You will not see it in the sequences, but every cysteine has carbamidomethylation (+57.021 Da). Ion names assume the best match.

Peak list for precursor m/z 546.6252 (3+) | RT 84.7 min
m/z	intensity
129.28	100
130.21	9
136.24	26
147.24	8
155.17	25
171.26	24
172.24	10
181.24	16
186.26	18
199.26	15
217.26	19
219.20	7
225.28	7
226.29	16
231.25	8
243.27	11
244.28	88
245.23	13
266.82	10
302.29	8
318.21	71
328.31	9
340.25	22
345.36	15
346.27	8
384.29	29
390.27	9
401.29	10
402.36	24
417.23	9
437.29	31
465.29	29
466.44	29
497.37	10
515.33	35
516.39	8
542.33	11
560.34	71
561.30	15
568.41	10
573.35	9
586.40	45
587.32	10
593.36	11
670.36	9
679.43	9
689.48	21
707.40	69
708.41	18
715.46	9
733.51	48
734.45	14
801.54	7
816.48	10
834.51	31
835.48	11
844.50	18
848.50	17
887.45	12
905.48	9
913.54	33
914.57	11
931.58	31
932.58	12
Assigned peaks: 147.24 = y1 +K | 244.28 = y2 +P | 402.36 = y4 +GT | 515.33 = y5 +L | 586.40 = y6 +A | 733.51 = y7 +F | 834.51 = y8 +T | 931.58 = y9 +P | 466.44 = y9 2+ | 243.27 = b3 +GGK | 340.25 = b4 +P | 199.26 = b5 2+ +G | 560.34 = b6 +Y | 707.40 = b7 +F | 905.48 = b9 +PT | 384.29 = y4-H2O | 497.37 = y5-H2O | 568.41 = y6-H2O | 715.46 = y7-H2O | 225.28 = b3-H2O | 542.33 = b6-H2O | 887.45 = b9-H2O | 679.43 = a7 | 345.36 = y3 or b7-H2O 2+ | 136.24 = imm(Y) | 516.39 = y5 iso1 | 561.30 = b6 iso1 | 587.32 = y6 iso1 | 708.41 = b7 iso1 | 734.45 = y7 iso1 | 835.48 = y8 iso1 | 932.58 = y9 iso1
Proposed peptide: GGKPGYFPTFALGTPK
Certainty: 0.99
Molecular formula: C79H116N18O20; Calculated monoisotopic mass: 1636.8613 Da; Precursor mass error: -4.6 ppm; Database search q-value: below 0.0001; Protein: Uncharacterized protein (AB1Y20_023070, A0AB34JC28); Residues: 161-176; Organism: Prymnesium parvum; Order taken from the database: G1-K3, G13-T14

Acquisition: Organism of origin: Prymnesium parvum. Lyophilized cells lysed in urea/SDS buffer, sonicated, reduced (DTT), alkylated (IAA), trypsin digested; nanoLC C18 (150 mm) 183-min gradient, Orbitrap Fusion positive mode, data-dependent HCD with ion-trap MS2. Sample details: strain: 12B1; material: lyophilized cell pellet; extract: tryptic peptides (urea/SDS lysate). Protein digestion was performed with trypsin. Instrument and fragmentation method: Orbitrap Fusion, HCD. Fragment tolerance: 0.5 m/z.